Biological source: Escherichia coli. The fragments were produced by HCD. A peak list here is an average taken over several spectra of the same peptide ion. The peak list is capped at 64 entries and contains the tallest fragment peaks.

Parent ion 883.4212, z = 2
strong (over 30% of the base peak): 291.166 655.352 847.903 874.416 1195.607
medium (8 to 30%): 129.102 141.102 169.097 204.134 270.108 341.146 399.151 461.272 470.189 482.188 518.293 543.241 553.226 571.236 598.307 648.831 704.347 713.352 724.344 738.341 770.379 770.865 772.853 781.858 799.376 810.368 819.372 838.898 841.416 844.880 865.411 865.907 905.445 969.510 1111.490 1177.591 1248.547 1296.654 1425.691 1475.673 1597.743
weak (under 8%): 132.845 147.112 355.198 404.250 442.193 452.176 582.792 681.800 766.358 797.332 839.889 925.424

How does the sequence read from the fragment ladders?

The precursor, m/z 883.4212 with charge state 2+, has neutral mass 1764.828 Da.

Here is the y series, read from the C-terminus and starting from water plus a proton (19.018):
y1 147.112: +128.094 = K
y2 204.134: +57.022 = G
y3 291.166: +87.032 = S
y4 404.250: +113.084 = L/I
y5 461.272: +57.022 = G
y6 518.293: +57.021 = G
y7 655.352: +137.059 = H
y8 770.379: +115.027 = D
y9 841.416: +71.037 = A
y10 969.510: +128.094 = K
y12 1195.607: +226.097 = maybe E + P; order not shown
y13 1296.654: +101.047 = T
y14 1425.691: +129.037 = E
y16 1597.743: +172.052 = maybe D + G; order not shown
Final y -> MH+: 168.09 = maybe A + P; order not shown

From the N-terminus, the b series, with one proton (1.007) as its origin:
b2 169.097: +168.090 = maybe A + P; order not shown
b4 341.146: +172.049 = maybe D + G; order not shown
b5 470.189: +129.043 = E
b6 571.236: +101.047 = T
b8 797.332: +226.096 = maybe E + P; order not shown
b9 925.424: +128.092 = K
b? 1111.490: +186.066 = maybe W, or A + D, or E + G; order not shown
b? 1248.547: +137.057 = H
b? 1475.673: +227.126 = maybe A + R, or L/I + N, or Q + V; order not shown
Remainder from the last b ion to MH+ minus water: 272.15 = unidentified residues

Putting the steps together: [168.090 Da][172.049 Da]ET[226.096 Da]KADHGGLSGK. This is not a full sequence. L is written for L/I.

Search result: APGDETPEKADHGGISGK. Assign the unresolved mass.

- AP: calculated 168.090, observed 168.090
- GD: calculated 172.048, observed 172.049
- PE: calculated 226.095, observed 226.096
Whole peptide: calculated 1764.828 Da, measured 1764.828.

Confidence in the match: confident, 99%
Ion assignments: 129.10 -> y(1)-H2O, 141.10 -> a(2), 147.11 -> y(1), 169.10 -> b(2), 204.13 -> y(2), 270.11 -> internal PGD, 291.17 -> y(3), 341.15 -> b(4), 355.20 -> internal PEK, 399.15 -> internal PGDE, 404.25 -> y(4), 442.19 -> a(5), 452.18 -> b(5)-H2O, 461.27 -> y(5), 470.19 -> b(5), 518.29 -> y(6), 543.24 -> a(6), 553.23 -> b(6)-H2O, 571.24 -> b(6), 598.31 -> y(12)²⁺, 648.83 -> y(13)²⁺, 655.35 -> y(7), 681.80 -> b(14)²⁺, 704.35 -> y(14)-H2O²⁺, 713.35 -> y(14)²⁺, 738.34 -> b(15)²⁺, 770.38 -> y(8), 770.87 -> y(15)²⁺, 772.85 -> b(16)-H2O²⁺, 781.86 -> b(16)²⁺, 797.33 -> b(8), 799.38 -> y(16)²⁺, 810.37 -> b(17)²⁺, 838.90 -> y(17)-H2O²⁺, 841.42 -> y(9), 847.90 -> y(17)²⁺, 874.42 -> parent-H2O²⁺, 925.42 -> b(9), 969.51 -> y(10), 1111.49 -> b(11), 1177.59 -> y(12)-H2O, 1195.61 -> y(12), 1248.55 -> b(12), 1296.65 -> y(13), 1425.69 -> y(14), 1475.67 -> b(15), 1597.74 -> y(16)